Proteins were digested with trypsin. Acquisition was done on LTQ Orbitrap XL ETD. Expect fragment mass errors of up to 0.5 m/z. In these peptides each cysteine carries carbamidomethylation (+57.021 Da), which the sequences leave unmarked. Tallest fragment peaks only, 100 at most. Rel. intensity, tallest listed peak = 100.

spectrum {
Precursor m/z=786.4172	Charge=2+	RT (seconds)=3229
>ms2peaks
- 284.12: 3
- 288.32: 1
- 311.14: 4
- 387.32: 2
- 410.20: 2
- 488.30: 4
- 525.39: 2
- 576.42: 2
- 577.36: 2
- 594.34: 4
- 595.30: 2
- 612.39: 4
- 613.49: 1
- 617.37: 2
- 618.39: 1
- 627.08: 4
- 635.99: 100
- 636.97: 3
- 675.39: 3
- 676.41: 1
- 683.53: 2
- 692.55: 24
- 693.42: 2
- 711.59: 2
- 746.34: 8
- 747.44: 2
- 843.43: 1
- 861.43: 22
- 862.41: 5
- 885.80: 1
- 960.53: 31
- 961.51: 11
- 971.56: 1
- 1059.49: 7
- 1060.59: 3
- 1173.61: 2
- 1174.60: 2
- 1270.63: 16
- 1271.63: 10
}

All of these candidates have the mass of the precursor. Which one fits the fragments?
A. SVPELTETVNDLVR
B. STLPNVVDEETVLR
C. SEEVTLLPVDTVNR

B
Ion types: b and y; matched: 4 for A, 14 for B and 1 for C.

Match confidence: secure, 99%
Fragment ions: 387.32: y3, 488.30: y4, 617.37: y5, 746.34: y6, 861.43: y7, 960.53: y8, 1059.49: y9, 1173.61: y10, 1270.63: y11, 635.99: y11^2, 692.55: y12^2, 612.39: b6, 711.59: b7, 843.43: y7-18, 284.12: b3-18, 594.34: b6-18, 613.49: b6+i, 618.39: y5+i, 747.44: y6+i, 862.41: y7+i, 961.51: y8+i, 1060.59: y9+i, 1174.60: y10+i, 1271.63: y11+i